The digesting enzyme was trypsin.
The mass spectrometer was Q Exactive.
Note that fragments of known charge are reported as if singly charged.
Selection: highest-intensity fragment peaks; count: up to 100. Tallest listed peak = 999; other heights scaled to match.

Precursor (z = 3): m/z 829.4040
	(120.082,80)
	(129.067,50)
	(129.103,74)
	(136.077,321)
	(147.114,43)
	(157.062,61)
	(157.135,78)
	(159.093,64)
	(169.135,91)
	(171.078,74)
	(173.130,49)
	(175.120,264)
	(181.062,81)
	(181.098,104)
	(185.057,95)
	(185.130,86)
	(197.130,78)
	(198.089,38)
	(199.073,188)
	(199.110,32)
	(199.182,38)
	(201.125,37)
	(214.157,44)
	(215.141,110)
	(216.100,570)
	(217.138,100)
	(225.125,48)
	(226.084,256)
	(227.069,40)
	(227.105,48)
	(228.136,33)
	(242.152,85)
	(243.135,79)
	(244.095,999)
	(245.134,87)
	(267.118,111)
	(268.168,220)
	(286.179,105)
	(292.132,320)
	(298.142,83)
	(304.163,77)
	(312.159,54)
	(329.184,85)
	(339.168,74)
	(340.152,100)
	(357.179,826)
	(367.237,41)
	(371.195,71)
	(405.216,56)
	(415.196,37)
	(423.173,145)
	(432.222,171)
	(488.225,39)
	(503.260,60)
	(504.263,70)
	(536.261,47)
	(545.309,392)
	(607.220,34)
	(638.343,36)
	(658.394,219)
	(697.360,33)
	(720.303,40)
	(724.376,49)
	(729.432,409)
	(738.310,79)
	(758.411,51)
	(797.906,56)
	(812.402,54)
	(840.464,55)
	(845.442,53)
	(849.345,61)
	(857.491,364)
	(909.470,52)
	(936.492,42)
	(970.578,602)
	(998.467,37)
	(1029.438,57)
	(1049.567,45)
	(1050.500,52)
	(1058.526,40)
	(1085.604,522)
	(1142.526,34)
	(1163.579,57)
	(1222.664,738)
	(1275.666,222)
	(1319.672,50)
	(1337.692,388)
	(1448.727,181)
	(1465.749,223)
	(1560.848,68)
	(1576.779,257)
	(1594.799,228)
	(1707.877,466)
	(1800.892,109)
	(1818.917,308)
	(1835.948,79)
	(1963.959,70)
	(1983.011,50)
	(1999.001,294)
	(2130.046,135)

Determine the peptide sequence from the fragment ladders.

The 3+ precursor at m/z 829.4040 corresponds to a neutral mass of 2485.190 Da.

Reading the y ions from the C-terminus, with water plus a proton (19.018) as the start:
y1 175.120: +156.102 = R
y2 304.163: +129.043 = E
y3 432.222: +128.059 = Q
y4 545.309: +113.087 = L/I
y5 658.394: +113.085 = L/I
y6 729.432: +71.038 = A
y7 857.491: +128.059 = Q
y8 970.578: +113.087 = L/I
y9 1085.604: +115.026 = D
y10 1222.664: +137.060 = H
y11 1337.692: +115.028 = D
y12 1465.749: +128.057 = Q
y13 1594.799: +129.050 = E
y14 1707.877: +113.078 = L/I
y15 1835.948: +128.071 = Q
y16 1999.001: +163.053 = Y
y17 2130.046: +131.045 = M
Intact peptide (MH+) less the final y ion: 356.15 = a gap that this step does not resolve

b ladder, starting at 1.007 for a proton, read from the N-terminus:
b2 244.095: +243.088 = maybe D + Q, or E + N, or G + W; order not shown
b3 357.179: +113.084 = L/I
b4 488.225: +131.046 = M

Together the steps give [243.088 Da]LMYQLEQDHDLQALLQER, with each open stretch written as its mass. Read L as L or I.

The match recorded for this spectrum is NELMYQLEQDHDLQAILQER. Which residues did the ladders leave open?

243.088: NE, 243.086 by calculation
The whole peptide comes to 2485.191 Da, against 2485.190 measured.

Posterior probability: 0.99
Labelled peaks:
136.077 → imm Y
157.135 → AI-CO internal
175.120 → y1
185.130 → AI internal
214.157 → QL-CO internal
215.141 → EL-CO internal
216.100 → a2
217.138 → LM-CO internal
225.125 → EL-H2O internal
226.084 → b2-H2O
227.069 → b2-NH3
242.152 → QL internal
243.135 → EL internal
244.095 → b2
245.134 → LM internal
292.132 → YQ internal
304.163 → y2
329.184 → a3
339.168 → b3-H2O
340.152 → b3-NH3
357.179 → b3
371.195 → QLE internal
405.216 → YQL internal
415.196 → y3-NH3
423.173 → MYQ internal
432.222 → y3
488.225 → b4
536.261 → LMYQ internal
545.309 → y4
658.394 → y5
724.376 → y12-H2O^2+
729.432 → y6
797.906 → y13^2+
840.464 → y7-NH3
845.442 → y14-H2O^2+
857.491 → y7
909.470 → y15-H2O^2+
970.578 → y8
1085.604 → y9
1222.664 → y10
1319.672 → y11-H2O
1337.692 → y11
1448.727 → y12-NH3
1465.749 → y12
1576.779 → y13-H2O
1594.799 → y13
1707.877 → y14
1818.917 → y15-NH3
1835.948 → y15
1999.001 → y16
2130.046 → y17